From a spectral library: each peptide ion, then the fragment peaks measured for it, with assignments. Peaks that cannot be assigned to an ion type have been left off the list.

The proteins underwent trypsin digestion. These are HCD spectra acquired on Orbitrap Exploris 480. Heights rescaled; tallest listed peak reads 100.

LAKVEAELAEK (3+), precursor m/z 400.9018
102.055 / 22 imm E
129.103 / 100 y1-H2O
130.087 / 11 y1-NH3
147.114 / 25 y1
157.135 / 12 a2
173.093 / 5 int. EA-CO
185.129 / 11 b2
200.140 / 25 int. AK
201.088 / 7 int. EA
258.146 / 14 y2-H2O
276.157 / 13 y2
299.209 / 8 int. AKV
314.173 / 7 int. AEL
347.194 / 31 y3
428.254 / 6 int. AKVE
460.279 / 30 y4
499.785 / 5 y9-H2O 2+
508.787 / 20 y9 2+
535.300 / 9 y10-H2O 2+
541.339 / 6 b5
544.306 / 24 y10 2+
571.314 / 6 y5-H2O
589.321 / 15 y5
612.375 / 9 b6
660.359 / 17 y6
741.422 / 11 b7
771.391 / 8 y7-H2O
789.402 / 29 y7
870.457 / 6 y8-H2O
888.472 / 48 y8
ID confidence: 0.99

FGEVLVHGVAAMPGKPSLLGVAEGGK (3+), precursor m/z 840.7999
104.053 / 8 imm M
110.072 / 5 imm H
120.082 / 12 imm F
129.103 / 46 y1-H2O
186.125 / 10 y2-H2O
205.099 / 7 b2
261.158 / 16 y3
283.178 / 63 int. PGK
334.142 / 16 b3
390.201 / 6 y4
414.219 / 5 int. MPGK
433.209 / 11 b4
461.241 / 12 y5
514.295 / 12 y11 2+
518.300 / 6 a5
546.296 / 10 b5
617.330 / 19 y7
645.368 / 8 b6
655.381 / 32 y14 2+
730.416 / 17 y8
782.424 / 14 b7
843.499 / 6 y9
869.986 / 17 y19 2+
938.515 / 50 b9
988.049 / 10 y21 2+
988.555 / 17 y21 2+ isotope
1009.562 / 15 b10
1027.586 / 100 y11
1080.591 / 30 b11
1183.636 / 7 a12
1211.630 / 53 b12
1309.754 / 28 y14
1365.711 / 6 b14
ID confidence: 0.99

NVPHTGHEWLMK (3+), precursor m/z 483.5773
104.053 / 5 imm M
110.072 / 9 imm H
129.103 / 14 y1-H2O
130.087 / 9 y1-NH3
147.114 / 16 y1
186.124 / 100 a2
207.125 / 6 int. PH-CO
214.119 / 13 b2
235.120 / 41 int. PH
278.155 / 16 y2
391.240 / 5 y3
412.539 / 10 y10 3+
501.251 / 6 y8 2+
560.775 / 13 y9-H2O 2+
569.779 / 26 y9 2+
577.321 / 7 y4
609.300 / 15 y10-H2O 2+
618.306 / 37 y10 2+
659.292 / 6 int. PHTGHE
706.361 / 7 y5
900.441 / 11 y7
983.485 / 7 y8-H2O
1001.492 / 28 y8
1138.552 / 4 y9
ID confidence: 0.99

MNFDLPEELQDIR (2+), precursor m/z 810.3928
104.053 / 7 imm M
120.081 / 2 imm F
175.120 / 3 y1
229.064 / 3 b2-NH3
246.091 / 21 b2
262.119 / 5 int. NF
263.104 / 2 int. FD
288.204 / 12 y2
376.187 / 2 int. FDL
377.146 / 8 int. NFD
393.160 / 5 b3
403.232 / 2 y3
491.160 / 7 b4-NH3
500.260 / 7 y8 2+
508.187 / 19 b4
531.289 / 2 y4
593.274 / 6 a5
621.269 / 4 b5
644.371 / 5 y5
773.420 / 4 y6
902.461 / 4 y7
999.512 / 100 y8
1112.597 / 14 y9
1227.625 / 13 y10
1374.697 / 8 y11
ID confidence: 0.99